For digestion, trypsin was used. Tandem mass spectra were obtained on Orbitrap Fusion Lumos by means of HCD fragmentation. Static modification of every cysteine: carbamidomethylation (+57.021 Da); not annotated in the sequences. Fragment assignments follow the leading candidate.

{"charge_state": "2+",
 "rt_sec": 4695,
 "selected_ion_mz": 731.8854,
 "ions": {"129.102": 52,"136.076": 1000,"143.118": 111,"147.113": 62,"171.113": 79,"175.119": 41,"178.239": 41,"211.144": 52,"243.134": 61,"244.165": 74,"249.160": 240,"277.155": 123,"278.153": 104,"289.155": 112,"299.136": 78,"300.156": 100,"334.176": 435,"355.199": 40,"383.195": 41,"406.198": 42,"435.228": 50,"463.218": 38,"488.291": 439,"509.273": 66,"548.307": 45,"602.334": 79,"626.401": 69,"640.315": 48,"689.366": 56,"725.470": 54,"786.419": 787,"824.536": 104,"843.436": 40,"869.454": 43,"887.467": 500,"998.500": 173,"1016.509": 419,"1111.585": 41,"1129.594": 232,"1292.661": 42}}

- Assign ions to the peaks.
  136.076 imm. Y; 786.419 y7+; 887.467 y8+; 488.291 y4+; 334.176 b3+; 1016.509 y9+; 249.160 internal LY-CO; 1129.594 y10+; 998.500 y9-H2O+; 277.155 internal LY; 143.118 a2+; 278.153 y2+; 602.334 y5+; 171.113 b2+; 299.136 internal PSN; 509.273 internal PSNPL; 147.113 y1+; 243.134 internal LE; 689.366 y6+; 129.102 y1-H2O+; 211.144 internal PL; 435.228 y8-H2O++; 640.315 internal PSNPLM; 869.454 y8-H2O+; 1292.661 y11+; 406.198 internal YLE; 1111.585 y10-H2O+

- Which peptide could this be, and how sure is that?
  GLYLETPSNPLMK
P(correct): 0.99